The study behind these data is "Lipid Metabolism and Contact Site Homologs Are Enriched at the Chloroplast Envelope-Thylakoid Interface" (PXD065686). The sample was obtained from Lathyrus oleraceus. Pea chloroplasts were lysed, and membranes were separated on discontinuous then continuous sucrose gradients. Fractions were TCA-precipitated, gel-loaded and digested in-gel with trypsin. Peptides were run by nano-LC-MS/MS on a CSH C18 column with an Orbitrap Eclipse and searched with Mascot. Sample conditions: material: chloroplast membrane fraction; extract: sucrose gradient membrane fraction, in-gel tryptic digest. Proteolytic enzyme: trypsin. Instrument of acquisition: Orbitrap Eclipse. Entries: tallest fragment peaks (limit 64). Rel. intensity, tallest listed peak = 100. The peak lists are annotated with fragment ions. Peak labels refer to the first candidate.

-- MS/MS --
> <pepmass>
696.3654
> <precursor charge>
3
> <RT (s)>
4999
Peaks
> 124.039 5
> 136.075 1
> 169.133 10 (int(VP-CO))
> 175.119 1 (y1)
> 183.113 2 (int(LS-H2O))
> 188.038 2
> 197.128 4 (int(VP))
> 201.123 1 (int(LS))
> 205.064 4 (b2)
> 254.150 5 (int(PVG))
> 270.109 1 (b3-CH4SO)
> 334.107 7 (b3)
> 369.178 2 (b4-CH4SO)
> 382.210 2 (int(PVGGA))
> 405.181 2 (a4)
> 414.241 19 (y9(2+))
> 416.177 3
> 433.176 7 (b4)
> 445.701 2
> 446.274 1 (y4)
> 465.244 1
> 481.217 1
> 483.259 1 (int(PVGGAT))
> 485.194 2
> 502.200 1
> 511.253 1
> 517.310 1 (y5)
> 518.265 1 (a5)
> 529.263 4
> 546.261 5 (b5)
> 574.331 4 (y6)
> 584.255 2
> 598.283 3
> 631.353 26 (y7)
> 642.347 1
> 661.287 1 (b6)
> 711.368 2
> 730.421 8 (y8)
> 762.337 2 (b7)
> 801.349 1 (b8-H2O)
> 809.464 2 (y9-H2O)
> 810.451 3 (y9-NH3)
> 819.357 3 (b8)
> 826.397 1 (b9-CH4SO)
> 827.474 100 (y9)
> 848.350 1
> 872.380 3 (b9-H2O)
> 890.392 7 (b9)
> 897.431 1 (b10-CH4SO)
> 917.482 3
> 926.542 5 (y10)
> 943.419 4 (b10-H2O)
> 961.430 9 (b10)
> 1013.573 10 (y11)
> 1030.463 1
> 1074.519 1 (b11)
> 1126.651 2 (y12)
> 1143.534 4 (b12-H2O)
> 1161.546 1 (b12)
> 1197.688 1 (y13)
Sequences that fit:
1) GM[+15.9949]EVIDTGAALSVPVGGATLGR: confident
Mods: oxidation on M2; Calculated mass: 2086.0729 Da; Precursor mass error: +0.7 ppm; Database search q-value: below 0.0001